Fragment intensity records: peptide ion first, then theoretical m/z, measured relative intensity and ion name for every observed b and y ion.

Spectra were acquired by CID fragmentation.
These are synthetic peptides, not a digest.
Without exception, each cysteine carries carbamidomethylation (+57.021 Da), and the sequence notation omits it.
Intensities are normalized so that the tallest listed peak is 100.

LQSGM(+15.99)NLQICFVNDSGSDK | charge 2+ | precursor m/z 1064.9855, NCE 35
329.182 <1%> = b3
349.172 <1%> = y3
386.203 <1%> = b4
406.193 <5%> = y4
493.225 <17%> = y5
533.239 <2%> = b5
564.735 <1%> = y10^2+
608.252 <11%> = y6
621.277 <1%> = y11^2+
647.282 <6%> = b6
685.306 <1%> = y12^2+
722.295 <46%> = y7
741.848 <2%> = y13^2+
760.366 <14%> = b7
798.870 <2%> = y14^2+
821.364 <24%> = y8
872.387 <5%> = y15^2+
888.424 <11%> = b8
900.898 <6%> = y16^2+
944.414 <37%> = y17^2+
968.432 <38%> = y9
1001.508 <29%> = b9
1008.443 <2%> = y18^2+
1128.463 <100%> = y10
1161.539 <9%> = b10
1241.547 <63%> = y11
1308.608 <7%> = b11
1369.605 <54%> = y12
1407.676 <21%> = b12
1482.689 <13%> = y13
1521.719 <7%> = b13
1596.732 <13%> = y14
1636.746 <10%> = b14
1723.778 <2%> = b15
1743.768 <2%> = y15
1800.789 <5%> = y16
1867.831 <1%> = b17
1887.821 <9%> = y17
1982.858 <4%> = b18

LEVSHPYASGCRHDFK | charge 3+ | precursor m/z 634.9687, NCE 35
205.108 <1%> = y3^2+
243.134 <9%> = b2
294.181 <23%> = y2
332.177 <1%> = b6^2+
342.202 <2%> = b3
409.208 <4%> = y3
429.234 <2%> = b4
449.227 <1%> = b8^2+
460.214 <2%> = y7^2+
492.743 <1%> = b9^2+
503.730 <4%> = y8^2+
521.254 <5%> = b10^2+
539.248 <3%> = y9^2+
546.267 <3%> = y4
566.293 <12%> = b5
601.269 <5%> = b11^2+
620.780 <7%> = y10^2+
663.346 <2%> = b6
669.306 <41%> = y11^2+
702.368 <2%> = y5
737.836 <11%> = y12^2+
747.849 <3%> = b13^2+
781.352 <42%> = y13^2+
805.362 <100%> = b14^2+
826.409 <2%> = b7
830.886 <55%> = y14^2+
862.399 <1%> = y6
878.897 <24%> = b15^2+
895.407 <7%> = y15^2+
897.446 <2%> = b8
919.420 <1%> = y7
984.479 <1%> = b9
1006.452 <1%> = y8
1041.500 <1%> = b10
1077.489 <1%> = y9
1240.553 <1%> = y10
1337.606 <1%> = y11
1357.632 <1%> = b12

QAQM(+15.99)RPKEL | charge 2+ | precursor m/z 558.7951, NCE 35
200.103 <7%> = b2
261.145 <2%> = y2
328.162 <7%> = b3
364.679 <1%> = b6^2+
389.239 <5%> = y3
395.218 <4%> = y6^2+
428.727 <15%> = b7^2+
459.247 <11%> = y7^2+
486.292 <27%> = y4
493.248 <100%> = b8^2+
494.766 <18%> = y8^2+
631.298 <15%> = b5
642.393 <13%> = y5
789.429 <12%> = y6
856.446 <8%> = b7
917.487 <13%> = y7
985.488 <2%> = b8
988.524 <1%> = y8

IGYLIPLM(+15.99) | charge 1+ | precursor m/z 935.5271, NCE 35
279.137 <2%> = y2
334.176 <6%> = b3
376.190 <100%> = y3
447.260 <13%> = b4
489.274 <7%> = y4
560.344 <19%> = b5
602.358 <1%> = y5
657.397 <7%> = b6
765.422 <1%> = y6
770.481 <15%> = b7
822.443 <1%> = y7

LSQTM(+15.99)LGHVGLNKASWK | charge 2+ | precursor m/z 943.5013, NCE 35
329.182 <1%> = b3
333.192 <6%> = y2
420.224 <17%> = y3
430.230 <3%> = b4
452.256 <1%> = y8^2+
491.261 <14%> = y4
492.253 <4%> = b9^2+
570.320 <3%> = y10^2+
577.265 <4%> = b5
577.305 <4%> = b11^2+
619.356 <14%> = y5
634.327 <3%> = b12^2+
655.372 <5%> = y12^2+
690.349 <4%> = b6
698.374 <4%> = b13^2+
728.890 <5%> = y13^2+
733.399 <21%> = y6
733.893 <21%> = b14^2+
747.371 <47%> = b7
777.409 <9%> = b15^2+
779.414 <22%> = y14^2+
843.443 <7%> = y15^2+
846.483 <10%> = y7
870.448 <42%> = b16^2+
884.429 <32%> = b8
886.959 <18%> = y16^2+
903.505 <100%> = y8
983.498 <42%> = b9
1002.573 <31%> = y9
1040.519 <8%> = b10
1139.632 <25%> = y10
1153.603 <17%> = b11
1196.653 <42%> = y11
1267.646 <13%> = b12
1309.738 <20%> = y12
1395.741 <14%> = b13
1456.773 <4%> = y13
1466.778 <6%> = b14
1553.810 <11%> = b15
1557.821 <3%> = y14
1685.879 <1%> = y15
1739.890 <1%> = b16

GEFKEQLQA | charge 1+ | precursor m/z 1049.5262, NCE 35
334.140 <1%> = b3
462.235 <5%> = b4
588.299 <3%> = y5
591.277 <17%> = b5
716.394 <13%> = y6
719.336 <23%> = b6
832.420 <100%> = b7
863.462 <35%> = y7
960.479 <97%> = b8

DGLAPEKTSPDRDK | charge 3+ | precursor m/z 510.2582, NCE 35
147.113 <1%> = y1
173.056 <1%> = b2
209.624 <1%> = y3^2+
262.140 <1%> = y2
267.138 <1%> = y4^2+
286.140 <22%> = b3
315.664 <5%> = y5^2+
356.187 <1%> = b7^2+
357.177 <8%> = b4
359.180 <2%> = y6^2+
409.704 <1%> = y7^2+
418.241 <2%> = y3
450.227 <1%> = b9^2+
454.230 <1%> = b5
473.751 <4%> = y8^2+
498.753 <8%> = b10^2+
533.268 <1%> = y4
538.273 <2%> = y9^2+
556.267 <1%> = b11^2+
583.272 <1%> = b6
586.799 <75%> = y10^2+
622.318 <100%> = y11^2+
630.321 <13%> = y5
634.318 <1%> = b12^2+
678.859 <11%> = y12^2+
691.831 <5%> = b13^2+
707.370 <1%> = y13^2+
711.367 <1%> = b7
717.353 <1%> = y6
812.415 <1%> = b8
818.400 <1%> = y7
899.447 <1%> = b9
946.495 <1%> = y8
996.500 <1%> = b10
1075.538 <1%> = y9
1111.527 <1%> = b11
1172.591 <1%> = y10

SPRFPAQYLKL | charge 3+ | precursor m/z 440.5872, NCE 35
132.102 <2%> = y1
171.100 <1%> = b3^2+
185.092 <2%> = b2
187.144 <1%> = y3^2+
244.634 <3%> = b4^2+
260.197 <15%> = y2
268.676 <11%> = y4^2+
293.161 <32%> = b5^2+
328.679 <80%> = b6^2+
332.705 <19%> = y5^2+
341.193 <3%> = b3
368.224 <1%> = y6^2+
373.281 <24%> = y3
392.709 <72%> = b7^2+
416.750 <10%> = y7^2+
474.240 <24%> = b8^2+
488.262 <17%> = b4
490.284 <4%> = y8^2+
530.782 <11%> = b9^2+
536.344 <100%> = y4
568.335 <10%> = y9^2+
585.314 <1%> = b5
594.830 <8%> = b10^2+
616.861 <7%> = y10^2+
656.352 <32%> = b6
664.403 <51%> = y5
735.440 <4%> = y6
784.410 <7%> = b7
832.493 <1%> = y7
947.473 <1%> = b8
1060.557 <3%> = b9

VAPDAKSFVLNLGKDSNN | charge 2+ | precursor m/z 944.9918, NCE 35
268.166 <1%> = b3
334.136 <1%> = y3
383.193 <1%> = b4
449.163 <1%> = y4
454.230 <3%> = b5
458.250 <1%> = b9^2+
537.283 <1%> = y10^2+
577.258 <4%> = y5
582.325 <3%> = b6
610.817 <1%> = y11^2+
628.356 <1%> = b12^2+
634.279 <16%> = y6
654.333 <1%> = y12^2+
669.357 <3%> = b7
718.381 <2%> = y13^2+
720.914 <1%> = b14^2+
747.363 <11%> = y7
753.899 <31%> = y14^2+
778.428 <9%> = b15^2+
811.413 <2%> = y15^2+
816.425 <7%> = b8
821.944 <4%> = b16^2+
859.939 <100%> = y16^2+
861.406 <23%> = y8
878.965 <30%> = b17^2+
895.458 <8%> = y17^2+
915.493 <13%> = b9
974.490 <18%> = y9
1028.578 <12%> = b10
1073.559 <9%> = y10
1142.620 <8%> = b11
1220.627 <7%> = y11
1255.704 <13%> = b12
1307.659 <18%> = y12
1312.726 <4%> = b13
1435.754 <4%> = y13
1440.821 <3%> = b14
1506.791 <3%> = y14
1555.848 <2%> = b15
1621.818 <1%> = y15
1642.880 <1%> = b16
1718.871 <2%> = y16
1756.923 <1%> = b17

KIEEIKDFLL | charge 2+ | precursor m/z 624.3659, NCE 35
242.186 <10%> = b2
245.186 <14%> = y2
307.181 <1%> = b5^2+
318.192 <1%> = y5^2+
371.229 <18%> = b3
374.734 <1%> = y6^2+
392.254 <5%> = y3
428.742 <6%> = b7^2+
439.255 <1%> = y7^2+
500.271 <21%> = b4
502.277 <23%> = b8^2+
507.281 <2%> = y4
558.819 <99%> = b9^2+
560.318 <3%> = y9^2+
613.356 <100%> = b5
635.376 <32%> = y5
741.451 <32%> = b6
748.460 <30%> = y6
856.477 <32%> = b7
877.503 <25%> = y7
1003.546 <31%> = b8
1006.546 <73%> = y8
1116.630 <9%> = b9
1119.630 <52%> = y9

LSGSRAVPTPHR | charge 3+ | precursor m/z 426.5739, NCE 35
156.593 <1%> = y2^2+
175.119 <5%> = y1
201.123 <26%> = b2
205.119 <9%> = y3^2+
251.143 <1%> = b5^2+
255.643 <1%> = y4^2+
258.145 <1%> = b3
286.661 <4%> = b6^2+
304.169 <90%> = y5^2+
312.178 <4%> = y2
336.195 <89%> = b7^2+
353.703 <3%> = y6^2+
384.722 <11%> = b8^2+
389.222 <3%> = y7^2+
409.231 <70%> = y3
435.246 <8%> = b9^2+
483.772 <1%> = b10^2+
501.278 <5%> = b5
510.278 <9%> = y4
539.299 <73%> = y10^2+
552.301 <4%> = b11^2+
572.315 <8%> = b6
582.815 <99%> = y11^2+
607.331 <100%> = y5
671.383 <69%> = b7
706.399 <1%> = y6
869.484 <3%> = b9